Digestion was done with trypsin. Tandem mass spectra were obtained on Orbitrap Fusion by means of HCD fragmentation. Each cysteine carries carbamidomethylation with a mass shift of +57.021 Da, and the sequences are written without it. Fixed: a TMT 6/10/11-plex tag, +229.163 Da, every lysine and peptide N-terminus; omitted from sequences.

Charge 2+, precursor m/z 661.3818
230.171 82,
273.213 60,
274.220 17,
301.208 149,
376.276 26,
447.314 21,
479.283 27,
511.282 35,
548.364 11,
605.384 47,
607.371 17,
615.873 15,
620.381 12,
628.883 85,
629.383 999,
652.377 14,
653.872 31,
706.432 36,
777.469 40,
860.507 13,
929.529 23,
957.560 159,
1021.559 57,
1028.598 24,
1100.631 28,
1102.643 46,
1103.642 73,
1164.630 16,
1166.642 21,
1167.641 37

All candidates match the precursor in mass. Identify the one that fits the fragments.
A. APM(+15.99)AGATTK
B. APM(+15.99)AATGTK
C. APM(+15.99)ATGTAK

C, which is APM(+15.99)ATGTAK.

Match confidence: 95%
Annotated peaks: 230.171 -> intact tag, 273.213 -> a1, 301.208 -> b1, 376.276 -> y1, 447.314 -> y2, 479.283 -> y8-CH4SO++, 511.282 -> y8++, 548.364 -> y3, 605.384 -> y4, 629.383 -> precursor-CH4SO++, 652.377 -> precursor-H2O++, 706.432 -> y5, 777.469 -> y6, 860.507 -> y7-CH4SO, 957.560 -> y8-CH4SO, 1021.559 -> y8